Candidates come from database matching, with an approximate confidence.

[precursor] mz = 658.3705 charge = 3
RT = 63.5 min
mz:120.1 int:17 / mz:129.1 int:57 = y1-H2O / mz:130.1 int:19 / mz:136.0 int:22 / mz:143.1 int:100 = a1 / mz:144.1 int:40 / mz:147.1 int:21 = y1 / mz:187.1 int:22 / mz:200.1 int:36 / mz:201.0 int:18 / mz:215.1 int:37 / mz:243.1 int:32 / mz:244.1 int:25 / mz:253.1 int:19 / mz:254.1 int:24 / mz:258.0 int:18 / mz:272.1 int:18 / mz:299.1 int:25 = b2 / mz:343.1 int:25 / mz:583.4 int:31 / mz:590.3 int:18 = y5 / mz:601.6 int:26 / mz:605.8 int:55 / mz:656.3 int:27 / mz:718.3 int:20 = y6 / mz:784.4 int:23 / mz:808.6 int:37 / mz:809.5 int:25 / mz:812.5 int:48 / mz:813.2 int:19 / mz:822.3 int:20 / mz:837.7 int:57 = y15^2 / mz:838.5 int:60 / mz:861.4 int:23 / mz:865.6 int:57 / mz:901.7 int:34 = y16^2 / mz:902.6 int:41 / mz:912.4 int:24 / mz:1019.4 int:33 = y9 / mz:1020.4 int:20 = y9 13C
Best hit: [Carbamidomethyl]-IKGLEEQVSTLKDQLSK, 0.30
Observed mass: 1972.090 Da

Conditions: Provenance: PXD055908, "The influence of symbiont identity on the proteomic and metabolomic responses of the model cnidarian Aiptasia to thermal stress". The sample is from Exaiptasia diaphana. Conditions of this sample: material: host tissue fraction (symbionts removed). Digestion enzyme: trypsin. Instrument: Orbitrap Fusion Lumos; fragmentation: HCD. The fragment scans are low resolution (about ±0.5 m/z).